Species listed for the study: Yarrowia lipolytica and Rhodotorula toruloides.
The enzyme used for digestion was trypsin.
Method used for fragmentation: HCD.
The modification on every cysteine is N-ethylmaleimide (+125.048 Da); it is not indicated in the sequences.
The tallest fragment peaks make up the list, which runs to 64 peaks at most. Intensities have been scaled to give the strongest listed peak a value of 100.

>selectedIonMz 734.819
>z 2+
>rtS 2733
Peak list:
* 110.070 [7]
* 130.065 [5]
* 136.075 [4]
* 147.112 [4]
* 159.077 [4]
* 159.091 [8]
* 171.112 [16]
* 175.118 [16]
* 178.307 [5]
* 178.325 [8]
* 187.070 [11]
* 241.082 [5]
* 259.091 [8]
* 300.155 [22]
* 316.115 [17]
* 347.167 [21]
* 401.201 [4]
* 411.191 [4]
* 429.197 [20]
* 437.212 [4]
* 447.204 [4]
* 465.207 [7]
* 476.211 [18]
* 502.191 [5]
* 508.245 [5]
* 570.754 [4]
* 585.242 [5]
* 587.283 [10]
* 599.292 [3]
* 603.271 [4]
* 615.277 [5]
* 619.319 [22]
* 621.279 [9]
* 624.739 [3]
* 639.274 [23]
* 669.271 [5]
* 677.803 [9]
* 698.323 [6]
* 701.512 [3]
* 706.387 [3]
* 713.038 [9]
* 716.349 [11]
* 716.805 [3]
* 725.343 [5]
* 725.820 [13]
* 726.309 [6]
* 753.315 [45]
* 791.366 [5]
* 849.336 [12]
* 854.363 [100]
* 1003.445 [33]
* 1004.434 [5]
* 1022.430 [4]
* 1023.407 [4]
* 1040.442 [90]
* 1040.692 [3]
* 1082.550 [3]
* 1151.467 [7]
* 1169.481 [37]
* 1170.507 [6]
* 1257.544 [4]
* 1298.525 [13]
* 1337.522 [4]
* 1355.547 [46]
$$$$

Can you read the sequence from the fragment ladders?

Taking the precursor at m/z 734.819 with its charge of 2+, we get a neutral mass of 1467.623 Da.

Stepping through the y ions from the C-terminus, beginning from water plus a proton (19.018):
y1 175.118: +156.100 = R
y3 347.167: +172.049 = a gap (could be D + G, in either order)
y4 476.211: +129.044 = E
y5 639.274: +163.063 = Y
y6 753.315: +114.041 = N
y7 854.363: +101.048 = T
y8 1040.442: +186.079 = W
y9 1169.481: +129.039 = E
y10 1298.525: +129.044 = E
y11 1355.547: +57.022 = G
How far from the last y ion to MH+? 113.08 = L/I

b fragments, read from the N-terminus, starting with one proton (1.007):
b2 171.112: +170.105 = a gap (could be A + V, or G + L/I, in either order)
b3 300.155: +129.043 = E
b4 429.197: +129.042 = E
b5 615.277: +186.080 = W

Together the steps give LGEEWTNYE<172.049>R, with each open stretch written as its mass. L is written for L/I.

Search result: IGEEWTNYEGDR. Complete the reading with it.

172.049: GD, 172.048 by calculation
Peptide mass: 1467.627 Da (calculated).

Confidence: confident, 99%
Identified fragments: y1 = 175.118, y3 = 347.167, y4 = 476.211, y5 = 639.274, y6 = 753.315, y7 = 854.363, y8 = 1040.442, y9 = 1169.481, y9(2+) = 585.242, y10 = 1298.525, y11 = 1355.547, b2 = 171.112, b3 = 300.155, b4 = 429.197, b5 = 615.277, y8-H2O = 1022.430, y8-NH3 = 1023.407, y9-H2O = 1151.467, y11-H2O(2+) = 669.271, b4-H2O = 411.191, a4 = 401.201, a5 = 587.283, prec-H2O(2+) = 725.820, prec-NH3(2+) = 726.309, int. GE-CO = 159.077, int. GE = 187.070, int. EE-H2O = 241.082, int. EE = 259.091, int. GEE = 316.115, int. GEEW = 502.191, Imm-Y = 136.075, Imm-W = 159.091